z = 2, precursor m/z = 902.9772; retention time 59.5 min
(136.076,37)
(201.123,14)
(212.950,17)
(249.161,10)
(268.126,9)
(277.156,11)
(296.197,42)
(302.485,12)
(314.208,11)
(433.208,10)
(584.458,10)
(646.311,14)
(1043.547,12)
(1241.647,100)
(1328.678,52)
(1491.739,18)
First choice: LSLYSPTGVQIQDQQK [0.90]
Modifications: none; Theoretical neutral mass: 1803.9367 Da; Error: +1.8 ppm; Explained intensity: 85%; Bonds covered: 6 of 15; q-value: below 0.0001; Order not shown by the fragments: L1-S2, P6-T7, G8-I11, Q12-K16
Assigned peaks:
immonium Y: 136.076
b2: 201.123
internal LY-28: 249.161
internal LY: 277.156
b3-18: 296.197
b3: 314.208
y5: 646.311
y9: 1043.547
y11: 1241.647
y12: 1328.678
y13: 1491.739

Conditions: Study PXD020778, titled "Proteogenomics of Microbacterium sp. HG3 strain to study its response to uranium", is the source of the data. The analysed material came from Microbacterium sp. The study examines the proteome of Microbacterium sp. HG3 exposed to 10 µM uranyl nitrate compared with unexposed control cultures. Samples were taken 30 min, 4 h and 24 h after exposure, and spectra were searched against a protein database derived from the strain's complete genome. Recorded for this sample: strain: HG3. The digestion used trypsin. The mass spectrometer used for acquisition was Q Exactive HF.